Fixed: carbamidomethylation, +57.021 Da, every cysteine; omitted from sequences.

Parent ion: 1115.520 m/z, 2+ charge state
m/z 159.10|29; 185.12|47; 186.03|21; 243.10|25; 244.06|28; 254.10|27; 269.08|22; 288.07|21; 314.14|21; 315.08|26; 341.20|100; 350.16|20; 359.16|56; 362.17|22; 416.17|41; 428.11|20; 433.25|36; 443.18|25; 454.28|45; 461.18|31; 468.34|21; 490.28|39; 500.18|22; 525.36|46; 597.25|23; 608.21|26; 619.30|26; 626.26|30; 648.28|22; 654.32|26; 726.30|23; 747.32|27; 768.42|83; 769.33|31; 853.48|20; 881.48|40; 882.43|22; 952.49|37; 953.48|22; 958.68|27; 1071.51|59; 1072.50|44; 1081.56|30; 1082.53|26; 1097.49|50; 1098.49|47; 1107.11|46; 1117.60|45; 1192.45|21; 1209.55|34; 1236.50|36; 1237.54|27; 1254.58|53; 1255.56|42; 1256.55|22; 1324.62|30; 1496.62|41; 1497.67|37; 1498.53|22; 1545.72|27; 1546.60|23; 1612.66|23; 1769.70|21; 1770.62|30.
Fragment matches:
y2 +VK(+8.01)	254.10
y3 +S	341.20
y4 +I	454.28
y5 +A	525.36
y6 +E	654.32
y7 +N	768.42
y8 +I	881.48
y9 +A	952.49
y10 +E	1081.56
y11 +Q	1209.55
y12 +D	1324.62
y14 +GD	1496.62
y17 +GTD	1769.70
b3 +AGG	186.03
b5 +AG	314.14
b6 +F	461.18
b8 +GT	619.30
b6-H2O	443.18
b7-H2O	500.18
y7 M+1	769.33
y8 M+1	882.43
y9 M+1	953.48
y14 M+1	1497.67
Possible identities:
* AGGAGFGTDGDDQEAINEAISVK(+8.01) - high
Chemical formula: C86[13C]6H144N24[15N]2O38; Calculated mass: 2229.0277 Da; Backbone bonds with an ion: 16 of 22; Protein match: NAD-dependent protein deacetylase sirtuin-1 (SIRT1, Q96EB6); Residues: 712-734; Species: Homo sapiens; Observed mass: 2229.025 Da; Order not shown by the fragments: A1-G3, A4-G5, G7-T8, G10-D11, V22-K23

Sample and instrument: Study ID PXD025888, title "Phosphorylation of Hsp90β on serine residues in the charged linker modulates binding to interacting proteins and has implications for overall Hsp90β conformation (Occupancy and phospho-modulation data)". Organism of origin: Homo sapiens. Tandem mass spectra were obtained on Orbitrap Fusion. Fragment m/z values are accurate only to about 0.5.